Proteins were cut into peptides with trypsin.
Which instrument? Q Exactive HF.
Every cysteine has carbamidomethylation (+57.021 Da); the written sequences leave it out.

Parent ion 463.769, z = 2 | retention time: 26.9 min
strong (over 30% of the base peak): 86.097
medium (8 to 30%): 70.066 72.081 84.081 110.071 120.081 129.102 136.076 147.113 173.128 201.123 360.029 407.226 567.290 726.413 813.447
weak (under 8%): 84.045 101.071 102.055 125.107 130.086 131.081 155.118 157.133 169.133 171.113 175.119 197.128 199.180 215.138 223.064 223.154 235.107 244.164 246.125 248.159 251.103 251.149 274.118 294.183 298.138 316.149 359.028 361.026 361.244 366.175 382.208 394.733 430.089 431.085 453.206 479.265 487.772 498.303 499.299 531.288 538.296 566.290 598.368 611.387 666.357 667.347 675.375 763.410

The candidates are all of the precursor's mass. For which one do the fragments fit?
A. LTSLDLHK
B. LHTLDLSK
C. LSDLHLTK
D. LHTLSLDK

It's C: LSDLHLTK.

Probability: 99%
Annotation: imm. K-NH3 = 84.081, imm. L/I = 86.097, imm. H = 110.071, y1-H2O+ = 129.102, y1-NH3+ = 130.086, y1+ = 147.113, a2+ = 173.128, LT-H2O internal = 197.128, b2+ = 201.123, LT internal = 215.138, LH-CO internal = 223.154, y2+ = 248.159, LH internal = 251.149, b3-H2O+ = 298.138, b3+ = 316.149, y3+ = 361.244, DLH internal = 366.175, y7++ = 407.226, SDLH internal = 453.206, y4+ = 498.303, a5+ = 538.296, b5+ = 566.290, y5+ = 611.387, y6+ = 726.413, y7+ = 813.447